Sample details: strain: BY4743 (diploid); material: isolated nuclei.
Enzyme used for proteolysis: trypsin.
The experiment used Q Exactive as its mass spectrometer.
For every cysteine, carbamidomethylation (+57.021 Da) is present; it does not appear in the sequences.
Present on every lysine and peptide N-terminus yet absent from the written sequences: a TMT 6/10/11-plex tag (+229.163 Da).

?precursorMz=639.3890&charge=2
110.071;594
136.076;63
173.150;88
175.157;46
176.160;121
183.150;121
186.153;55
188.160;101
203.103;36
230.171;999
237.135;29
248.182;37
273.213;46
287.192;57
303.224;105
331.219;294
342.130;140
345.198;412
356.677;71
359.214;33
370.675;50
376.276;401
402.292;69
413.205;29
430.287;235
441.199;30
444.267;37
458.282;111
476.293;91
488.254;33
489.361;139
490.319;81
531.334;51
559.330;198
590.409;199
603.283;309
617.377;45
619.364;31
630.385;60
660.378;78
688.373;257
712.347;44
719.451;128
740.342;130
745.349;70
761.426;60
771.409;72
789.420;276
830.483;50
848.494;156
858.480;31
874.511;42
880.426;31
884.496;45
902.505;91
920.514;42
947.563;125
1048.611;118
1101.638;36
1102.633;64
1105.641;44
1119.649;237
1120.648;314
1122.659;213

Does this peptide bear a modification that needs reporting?
No.

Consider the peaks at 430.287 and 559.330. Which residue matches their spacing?
The match is glutamate (E): gap 129.043, residue mass 129.043.

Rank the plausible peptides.
1. TVEETIK: secure

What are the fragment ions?
| m/z | ion |
|---|---|
| 230.17 | whole tag |
| 303.22 | a1 |
| 331.22 | b1 |
| 376.28 | y1 |
| 402.29 | a2 |
| 430.29 | b2 |
| 489.36 | y2 |
| 531.33 | a3 |
| 559.33 | b3 |
| 590.41 | y3 |
| 630.39 | p-H2O^2 |
| 660.38 | a4 |
| 688.37 | b4 |
| 719.45 | y4 |
| 761.43 | a5 |
| 771.41 | b5-H2O |
| 789.42 | b5 |
| 830.48 | y5-H2O |
| 848.49 | y5 |
| 874.51 | a6 |
| 884.50 | b6-H2O |
| 902.51 | b6 |
| 947.56 | y6 |

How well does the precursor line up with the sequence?
The m/z should be 639.3895 in theory, so the error is -0.8 ppm.

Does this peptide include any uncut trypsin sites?
Count: 0.